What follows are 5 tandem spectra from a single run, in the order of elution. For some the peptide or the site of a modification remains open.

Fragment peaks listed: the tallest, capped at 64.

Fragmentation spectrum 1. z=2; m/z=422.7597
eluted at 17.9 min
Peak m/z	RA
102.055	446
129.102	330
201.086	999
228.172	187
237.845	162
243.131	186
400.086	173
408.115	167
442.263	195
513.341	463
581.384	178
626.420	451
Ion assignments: immonium E 102.055; y2-H2O 201.086; b2 228.172; b5 513.341; b6 626.420
Putative IDs:
- VKITAIEA	favoured

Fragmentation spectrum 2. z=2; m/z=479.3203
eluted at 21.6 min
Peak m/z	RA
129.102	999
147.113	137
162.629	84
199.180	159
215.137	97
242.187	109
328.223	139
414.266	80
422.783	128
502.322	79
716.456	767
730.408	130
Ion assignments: y1-H2O 129.102; y1 147.113; internal-TL 215.137; b2 242.187; internal-TLL 328.223; y7-NH3++ 414.266; y7++ 422.783; y4 502.322; y6 716.456
Putative IDs:
- LKTLLIEK	probable
Theoretical neutral mass: 956.6270 Da
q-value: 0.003

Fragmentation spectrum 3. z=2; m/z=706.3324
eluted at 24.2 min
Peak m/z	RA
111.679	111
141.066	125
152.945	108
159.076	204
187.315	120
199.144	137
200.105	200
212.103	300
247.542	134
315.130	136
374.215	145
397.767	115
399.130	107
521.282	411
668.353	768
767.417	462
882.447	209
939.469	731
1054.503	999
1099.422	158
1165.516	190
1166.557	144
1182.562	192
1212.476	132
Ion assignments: no assignments
Putative IDs: none found

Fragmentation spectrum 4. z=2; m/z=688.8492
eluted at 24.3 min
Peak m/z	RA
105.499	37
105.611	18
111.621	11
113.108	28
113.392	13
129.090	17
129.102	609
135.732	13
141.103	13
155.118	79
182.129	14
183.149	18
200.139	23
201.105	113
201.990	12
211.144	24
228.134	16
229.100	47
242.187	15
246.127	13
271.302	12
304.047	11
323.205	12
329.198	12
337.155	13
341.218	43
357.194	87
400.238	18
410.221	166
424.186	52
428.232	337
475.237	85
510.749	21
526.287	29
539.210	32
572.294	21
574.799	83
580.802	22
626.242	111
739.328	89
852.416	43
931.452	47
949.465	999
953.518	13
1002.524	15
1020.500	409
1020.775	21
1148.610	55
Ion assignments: no assignments
Putative IDs: none found

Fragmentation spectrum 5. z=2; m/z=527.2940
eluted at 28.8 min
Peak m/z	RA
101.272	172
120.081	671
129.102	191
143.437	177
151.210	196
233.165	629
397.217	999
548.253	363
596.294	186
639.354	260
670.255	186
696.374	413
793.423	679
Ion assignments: immonium F 120.081; y1-H2O 129.102; a2 233.165; y7++ 397.217; internal-PGYVM 548.253; y5 639.354; y6 696.374; y7 793.423
Putative IDs:
- LFPGYVMVK	probable
Theoretical neutral mass: 1052.5729 Da
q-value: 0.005

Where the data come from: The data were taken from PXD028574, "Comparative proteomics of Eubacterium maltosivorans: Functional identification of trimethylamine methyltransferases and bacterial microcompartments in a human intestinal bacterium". Sampled organism(s): Eubacterium maltosivorans. The sample: material: cells; medium: basal medium with 2.5 g/L peptone and 2.5 g/L yeast extract; treatment: carnitine; dose: 20 mM; time: late exponential phase. The proteins were cleaved with trypsin. The fragmentation method was HCD, and the measurements were made on Orbitrap Exploris 480.